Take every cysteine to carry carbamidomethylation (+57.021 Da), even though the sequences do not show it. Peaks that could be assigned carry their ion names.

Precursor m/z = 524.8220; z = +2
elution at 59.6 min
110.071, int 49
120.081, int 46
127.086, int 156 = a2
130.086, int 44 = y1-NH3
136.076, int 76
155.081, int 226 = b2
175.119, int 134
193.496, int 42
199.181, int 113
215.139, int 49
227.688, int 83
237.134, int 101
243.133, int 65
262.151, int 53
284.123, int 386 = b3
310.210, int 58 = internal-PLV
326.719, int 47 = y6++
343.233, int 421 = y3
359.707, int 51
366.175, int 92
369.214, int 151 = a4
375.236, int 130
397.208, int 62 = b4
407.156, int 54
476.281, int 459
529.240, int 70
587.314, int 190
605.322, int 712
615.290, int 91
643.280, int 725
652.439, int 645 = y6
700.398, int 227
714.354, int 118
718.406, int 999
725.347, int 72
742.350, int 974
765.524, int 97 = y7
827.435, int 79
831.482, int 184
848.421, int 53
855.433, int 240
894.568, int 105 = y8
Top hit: GPELPLVPVK (high)
Precursor mass error: -3.2 ppm
Matched intensity: 27%
Cleavages seen: 4 of 9
Protein: U5 small nuclear ribonucleoprotein 40 kDa protein (SNRNP40, Q96DI7)
Position in protein: 9-18
Likely co-fragmented peptide: VHEYNVLLETLSR (3+, m/z 524.95): y1 175.119, b2 237.134, y2 262.151, b3 366.175, y3 375.236, y4 476.281, b4 529.240, y5 605.322, b5 643.280, y6 718.406, b6 742.350, b7 855.433

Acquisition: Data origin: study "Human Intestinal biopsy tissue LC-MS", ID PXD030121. Sample: Homo sapiens. Sample conditions: material: colon biopsy tissue; clinical group: severe ulcerative colitis; treatment: none (no infliximab history). Digestion: trypsin. MS instrument: Orbitrap Exploris 480 | fragmentation: HCD.